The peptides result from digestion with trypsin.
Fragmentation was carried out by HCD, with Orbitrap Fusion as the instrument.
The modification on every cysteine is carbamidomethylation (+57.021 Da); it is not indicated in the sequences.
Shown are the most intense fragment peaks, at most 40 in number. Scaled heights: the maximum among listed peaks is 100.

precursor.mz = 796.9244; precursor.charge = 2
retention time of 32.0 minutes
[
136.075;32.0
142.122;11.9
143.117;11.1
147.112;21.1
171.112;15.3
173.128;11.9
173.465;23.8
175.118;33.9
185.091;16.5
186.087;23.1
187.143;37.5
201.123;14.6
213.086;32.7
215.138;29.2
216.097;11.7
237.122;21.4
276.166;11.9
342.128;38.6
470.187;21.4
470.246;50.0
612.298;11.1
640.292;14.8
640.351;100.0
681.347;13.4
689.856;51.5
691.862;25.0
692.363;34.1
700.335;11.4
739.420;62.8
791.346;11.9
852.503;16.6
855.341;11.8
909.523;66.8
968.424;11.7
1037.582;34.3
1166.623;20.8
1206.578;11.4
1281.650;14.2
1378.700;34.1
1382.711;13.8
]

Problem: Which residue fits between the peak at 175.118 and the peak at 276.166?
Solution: Delta = 101.048; match: threonine (T) (residue mass 101.048).

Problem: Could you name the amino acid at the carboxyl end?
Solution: Arginine (R)

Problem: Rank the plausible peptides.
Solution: LTPDEQGLVGIGHTR (99%)

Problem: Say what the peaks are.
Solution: y6 (640.351) | y9 (909.523) | y7 (739.420) | y13(2+) (689.856) | y4 (470.246) | PDE internal (342.128) | a2 (187.143) | y10 (1037.582) | y13 (1378.700) | y1 (175.118) | PD internal (213.086) | b2 (215.138) | QG internal (186.087) | PDEQ internal (470.187) | y11 (1166.623) | y8 (852.503) | PD-CO internal (185.091) | GL internal (171.112) | PDEQGL internal (640.292) | y12 (1281.650) | y13-NH3(2+) (681.347) | y2 (276.166) | GL-CO internal (143.117)

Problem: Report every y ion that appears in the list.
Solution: y1, y2, y4, y6, y7, y8, y9, y10, y11, y12 and y13.

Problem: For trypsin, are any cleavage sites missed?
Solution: No.